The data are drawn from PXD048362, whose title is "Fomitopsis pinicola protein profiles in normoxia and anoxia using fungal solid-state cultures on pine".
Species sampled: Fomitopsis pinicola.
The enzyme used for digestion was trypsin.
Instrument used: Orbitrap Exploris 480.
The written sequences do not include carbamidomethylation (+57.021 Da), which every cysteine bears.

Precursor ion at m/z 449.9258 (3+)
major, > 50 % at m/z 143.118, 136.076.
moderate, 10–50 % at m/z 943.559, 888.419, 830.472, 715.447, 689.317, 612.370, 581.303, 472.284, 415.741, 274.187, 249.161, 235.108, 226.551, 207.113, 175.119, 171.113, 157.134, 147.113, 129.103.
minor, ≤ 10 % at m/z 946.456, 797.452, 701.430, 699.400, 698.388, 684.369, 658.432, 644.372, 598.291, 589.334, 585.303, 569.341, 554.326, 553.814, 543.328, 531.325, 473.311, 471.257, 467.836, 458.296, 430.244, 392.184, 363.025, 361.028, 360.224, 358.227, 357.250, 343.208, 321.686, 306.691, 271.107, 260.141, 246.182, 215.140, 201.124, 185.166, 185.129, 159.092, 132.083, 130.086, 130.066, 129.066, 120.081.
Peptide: AVAYLDGGKINVK
P(correct): 0.99
Mass error: -0.2 ppm
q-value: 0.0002
Observed mass: 1346.756 Da
Fragment ions: 147.11 (y1), 246.18 (y2), 360.22 (y3), 473.31 (y4), 658.43 (y6), 715.45 (y7), 358.23 (y7²⁺), 830.47 (y8), 415.74 (y8²⁺), 943.56 (y9), 472.28 (y9²⁺), 553.81 (y10²⁺), 589.33 (y11²⁺), 171.11 (b2), 129.10 (y1-H2O), 130.09 (y1-NH3), 143.12 (a2), 207.11 (int(AY-CO)), 235.11 (int(AY)), 392.18 (int(YLD)), 136.08 (Imm-Y)